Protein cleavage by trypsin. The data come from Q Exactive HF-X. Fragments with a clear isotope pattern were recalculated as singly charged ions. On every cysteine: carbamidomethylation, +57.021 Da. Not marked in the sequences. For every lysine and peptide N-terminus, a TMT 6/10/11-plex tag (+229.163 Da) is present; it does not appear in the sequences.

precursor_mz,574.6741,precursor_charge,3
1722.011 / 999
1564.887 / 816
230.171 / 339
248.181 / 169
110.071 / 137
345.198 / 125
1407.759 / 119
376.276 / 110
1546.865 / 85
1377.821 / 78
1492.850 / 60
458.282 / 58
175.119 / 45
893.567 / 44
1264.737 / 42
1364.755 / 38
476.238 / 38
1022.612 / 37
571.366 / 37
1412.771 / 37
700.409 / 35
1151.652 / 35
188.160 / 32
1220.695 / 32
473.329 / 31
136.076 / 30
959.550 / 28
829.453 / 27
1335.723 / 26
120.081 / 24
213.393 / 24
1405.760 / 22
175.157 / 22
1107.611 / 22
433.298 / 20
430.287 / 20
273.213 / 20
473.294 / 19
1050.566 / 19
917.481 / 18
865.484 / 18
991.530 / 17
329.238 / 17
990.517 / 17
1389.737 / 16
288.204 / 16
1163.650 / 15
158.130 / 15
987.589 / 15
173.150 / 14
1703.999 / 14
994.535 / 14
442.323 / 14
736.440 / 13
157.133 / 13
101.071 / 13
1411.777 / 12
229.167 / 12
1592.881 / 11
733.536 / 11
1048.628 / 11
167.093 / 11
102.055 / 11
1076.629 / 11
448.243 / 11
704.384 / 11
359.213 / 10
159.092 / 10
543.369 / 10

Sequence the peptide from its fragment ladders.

In neutral form, the 3+ precursor at m/z 574.6741 has a mass of 1721.000 Da.

The y series is read from the C-terminus and starts from water plus a proton (19.018):
y1 376.276: +357.258 = K(+229.16)
y2 733.536: +357.260 = K(+229.16)
y3 893.567: +160.031 = C(+57.02)
y4 1022.612: +129.045 = E
y5 1151.652: +129.040 = E
y6 1264.737: +113.085 = L/I
y7 1377.821: +113.084 = L/I
How far from the last y ion to MH+? 344.19 = D with the terminal +229.16

The b series goes from the N-terminus, and its starting value is a proton (1.007):
b1 345.198: +344.191 = D with the terminal +229.16
b2 458.282: +113.084 = L/I
b3 571.366: +113.084 = L/I
b4 700.409: +129.043 = E
b5 829.453: +129.044 = E
Step from the last b ion to MH+ less water: 874.54 = a stretch that the mass alone does not identify

DLLEECKK matches; calculated mass 1721.000 Da. Telling L from I takes more than these masses.

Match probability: 99%
Interpreted peaks: 102.055 = immonium E; 230.171 = cleaved tag; 345.198 = b1; 376.276 = y1; 430.287 = a2; 458.282 = b2; 543.369 = a3; 571.366 = b3; 700.409 = b4; 733.536 = y2; 829.453 = b5; 893.567 = y3; 1022.612 = y4; 1151.652 = y5; 1264.737 = y6; 1377.821 = y7; 1722.011 = parent